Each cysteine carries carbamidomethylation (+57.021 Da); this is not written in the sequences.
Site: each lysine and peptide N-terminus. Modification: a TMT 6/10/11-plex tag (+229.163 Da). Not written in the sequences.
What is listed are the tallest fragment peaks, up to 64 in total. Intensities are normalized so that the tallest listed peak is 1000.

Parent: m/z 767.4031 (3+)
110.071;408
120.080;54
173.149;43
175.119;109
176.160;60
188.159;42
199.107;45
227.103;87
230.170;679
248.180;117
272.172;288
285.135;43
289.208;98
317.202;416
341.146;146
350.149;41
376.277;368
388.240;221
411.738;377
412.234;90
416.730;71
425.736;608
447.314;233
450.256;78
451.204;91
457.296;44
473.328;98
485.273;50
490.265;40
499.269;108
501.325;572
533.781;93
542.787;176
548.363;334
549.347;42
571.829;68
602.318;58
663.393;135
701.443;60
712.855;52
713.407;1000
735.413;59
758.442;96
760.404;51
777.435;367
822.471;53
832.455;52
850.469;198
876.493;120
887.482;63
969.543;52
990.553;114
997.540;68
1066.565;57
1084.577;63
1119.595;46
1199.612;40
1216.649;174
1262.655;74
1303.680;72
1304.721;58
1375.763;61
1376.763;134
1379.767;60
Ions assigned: y1 376.277 | y2 447.314 | y3 548.363 | y4 663.393 | y5 777.435 | y6 876.493 | y7 990.553 | y8 1119.595 | y9 1216.649 | y10 1303.680 | b1 317.202 | b2 388.240 | b3 501.325 | b5 713.407 | b6 850.469 | b6++ 425.736 | b7 997.540 | b7++ 499.269 | b8 1084.577 | b8++ 542.787 | b11++ 712.855 | y5-NH3 760.404 | y9-NH3 1199.612 | b6-H2O 832.455 | b6-H2O++ 416.730 | b7-H2O++ 490.265 | b8-H2O 1066.565 | b8-H2O++ 533.781 | a1 289.208 | a3 473.328 | a6 822.471 | a7 969.543 | internal PE-CO 199.107 | internal PE 227.103 | internal HF 285.135 | internal PEN 341.146 | internal PDH 350.149 | Imm-H 110.071 | Imm-F 120.080 | whole tag 230.170
Suggested sequence: SALPDHFSPENVNDTAK
Probability correct: 0.99
Elemental formula: C95[13C]8H160N24[15N]2O33 | Share of listed intensity explained: 77% | Bonds covered: 15 of 16 | Protein: VPS35 endosomal protein-sorting factor-like (Vps35l, Q8BWQ6) | Precursor neutral mass: 2299.187 Da | Stretches of unproven order: P4-D5

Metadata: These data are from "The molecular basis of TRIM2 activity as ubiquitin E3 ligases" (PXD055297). The study's record names Homo sapiens and Mus musculus. The sample: method: TMT isobaric labelling, high pH reversed-phase fractionation, nanoLC-MS/MS DDA; fraction: fraction 10. Protease for the digest: trypsin. Peptides were fragmented with HCD.